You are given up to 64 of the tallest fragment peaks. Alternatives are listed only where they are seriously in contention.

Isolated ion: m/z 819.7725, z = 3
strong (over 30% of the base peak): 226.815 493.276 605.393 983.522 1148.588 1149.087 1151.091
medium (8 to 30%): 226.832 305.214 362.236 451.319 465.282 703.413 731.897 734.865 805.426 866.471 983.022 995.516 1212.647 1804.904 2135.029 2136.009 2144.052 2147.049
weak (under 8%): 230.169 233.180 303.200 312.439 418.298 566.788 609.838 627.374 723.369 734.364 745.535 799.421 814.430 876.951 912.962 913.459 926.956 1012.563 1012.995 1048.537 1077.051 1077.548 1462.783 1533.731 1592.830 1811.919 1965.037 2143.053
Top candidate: (+304.21)-GMPLYEHIAELNGTPGK(+304.21) and a sodium ion in place of a proton (+21.982 Da), position not fixed by the fragments
How sure: 90%
Neutral mass: 2456.296 Da
What each peak is:
y3(2+): 303.200
tag ion: 305.214
b1: 362.236
y1: 451.319
a2: 465.282
b2: 493.276
b7(2+): 566.788
y3: 605.393
b4: 703.413
y11(2+): 731.897
b10(2+): 734.364
b5: 866.471
b14(2+): 926.956
y15(2+): 983.022
y15(2+) isotope: 983.522
b6: 995.516
y16(2+): 1048.537
y9: 1212.647
y11: 1462.783
y15: 1965.037

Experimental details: Digestion was done with trypsin. MS used: Orbitrap Fusion Lumos.